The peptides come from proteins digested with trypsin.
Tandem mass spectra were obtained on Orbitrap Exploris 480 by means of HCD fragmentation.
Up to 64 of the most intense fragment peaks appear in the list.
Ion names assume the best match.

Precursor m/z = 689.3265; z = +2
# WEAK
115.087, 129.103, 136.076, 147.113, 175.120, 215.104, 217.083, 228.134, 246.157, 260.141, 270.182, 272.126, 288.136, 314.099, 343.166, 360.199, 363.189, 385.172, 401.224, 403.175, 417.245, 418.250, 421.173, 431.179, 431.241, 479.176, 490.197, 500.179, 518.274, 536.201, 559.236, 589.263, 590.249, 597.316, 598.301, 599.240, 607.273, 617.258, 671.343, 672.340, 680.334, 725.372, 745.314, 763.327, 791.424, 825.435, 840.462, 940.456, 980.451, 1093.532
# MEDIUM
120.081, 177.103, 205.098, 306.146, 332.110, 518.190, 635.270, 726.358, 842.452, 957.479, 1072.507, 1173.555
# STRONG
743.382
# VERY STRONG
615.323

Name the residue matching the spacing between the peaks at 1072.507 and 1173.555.
Gap: 101.048 | Match: threonine (T) | Residue mass: 101.048

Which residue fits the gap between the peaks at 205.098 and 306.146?
The spacing comes out at 101.048. That corresponds to threonine (T), residue mass 101.048.

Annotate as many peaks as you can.
175.12 y(1) +R, 246.16 y(2) +A, 360.20 y(3) +N, 431.24 y(4) +A, 518.27 y(5) +S, 615.32 y(6) +P, 743.38 y(7) +Q, 842.45 y(8) +V, 957.48 y(9) +D, 1072.51 y(10) +D, 1173.56 y(11) +T, 205.10 b(2) +GF, 306.15 b(3) +T, 421.17 b(4) +D, 536.20 b(5) +D, 635.27 b(6) +V, 763.33 b(7) +Q, 597.32 y(6)-H2O, 598.30 y(6)-NH3, 725.37 y(7)-H2O, 726.36 y(7)-NH3, 363.19 y(7)-H2O²⁺, 940.46 y(9)-NH3, 288.14 b(3)-H2O, 518.19 b(5)-H2O, 617.26 b(6)-H2O, 745.31 b(7)-H2O, 177.10 a(2), 607.27 a(6), 215.10 internal DV, 217.08 internal TD, 228.13 internal VQ, 314.10 internal TDD-H2O, 332.11 internal TDD, 343.17 internal DVQ, 431.18 internal TDDV, 479.18 internal FTDD, 120.08 imm F

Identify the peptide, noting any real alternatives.
#1 GFTDDVQPSANAR (confidence 0.99)

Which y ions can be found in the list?
y1, y2, y3, y4, y5, y6, y7, y8, y9, y10 and y11.

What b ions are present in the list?
b2, b3, b4, b5, b6 and b7.

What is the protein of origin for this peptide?
MotB protein, putative (DVU_2228, Q729W9, Nitratidesulfovibrio vulgaris), residues 167 to 179.

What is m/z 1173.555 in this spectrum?
m/z 1173.555 corresponds to y(11), i.e. the last 11 residues (TDDVQPSANAR), charge 1+.